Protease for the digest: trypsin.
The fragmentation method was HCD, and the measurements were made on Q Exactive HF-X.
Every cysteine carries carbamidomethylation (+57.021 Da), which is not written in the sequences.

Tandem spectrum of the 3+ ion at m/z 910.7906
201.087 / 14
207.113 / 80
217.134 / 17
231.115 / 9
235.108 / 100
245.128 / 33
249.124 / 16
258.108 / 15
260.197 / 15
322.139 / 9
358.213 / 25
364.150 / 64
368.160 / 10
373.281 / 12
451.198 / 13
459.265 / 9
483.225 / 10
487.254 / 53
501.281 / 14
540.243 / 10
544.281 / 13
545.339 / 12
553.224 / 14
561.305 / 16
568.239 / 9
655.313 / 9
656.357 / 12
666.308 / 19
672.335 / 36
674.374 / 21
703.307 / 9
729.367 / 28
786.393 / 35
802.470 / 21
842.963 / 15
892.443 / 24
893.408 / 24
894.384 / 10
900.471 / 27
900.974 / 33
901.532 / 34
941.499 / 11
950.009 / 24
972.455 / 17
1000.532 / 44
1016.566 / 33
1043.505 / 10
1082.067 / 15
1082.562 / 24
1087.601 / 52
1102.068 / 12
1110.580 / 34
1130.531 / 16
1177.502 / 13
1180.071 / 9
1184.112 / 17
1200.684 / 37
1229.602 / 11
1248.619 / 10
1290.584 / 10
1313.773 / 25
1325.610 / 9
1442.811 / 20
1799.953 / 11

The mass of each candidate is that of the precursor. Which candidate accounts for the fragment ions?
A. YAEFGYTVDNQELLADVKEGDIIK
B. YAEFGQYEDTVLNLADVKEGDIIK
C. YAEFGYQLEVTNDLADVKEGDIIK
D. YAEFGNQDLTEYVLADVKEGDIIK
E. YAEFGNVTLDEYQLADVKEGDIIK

A, YAEFGYTVDNQELLADVKEGDIIK. Match counts for b and y ions: 23 for A, 16 for B, 18 for C, 16 for D and 16 for E.

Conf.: confident, 99%
Annotation:
mz,ion
201.087,internal AE
207.113,a(2)
235.108,b(2)
258.108,internal QE
260.197,y(2)
322.139,internal GYT
364.150,b(3)
368.160,internal FGY
373.281,y(3)
540.243,a(5)
545.339,y(5)
568.239,b(5)
656.357,y(6)-H2O
674.374,y(6)
802.470,y(7)
842.963,y(15)^2
900.471,y(16)^2
900.974,y(16)^2 M+1
901.532,y(8)
941.499,y(17)-NH3^2
950.009,y(17)^2
1000.532,y(18)^2
1016.566,y(9)
1082.067,y(19)^2
1082.562,y(19)^2 M+1
1087.601,y(10)
1102.068,y(20)-NH3^2
1110.580,y(20)^2
1184.112,y(21)^2
1200.684,y(11)
1248.619,y(22)^2
1313.773,y(12)
1442.811,y(13)
1799.953,y(16)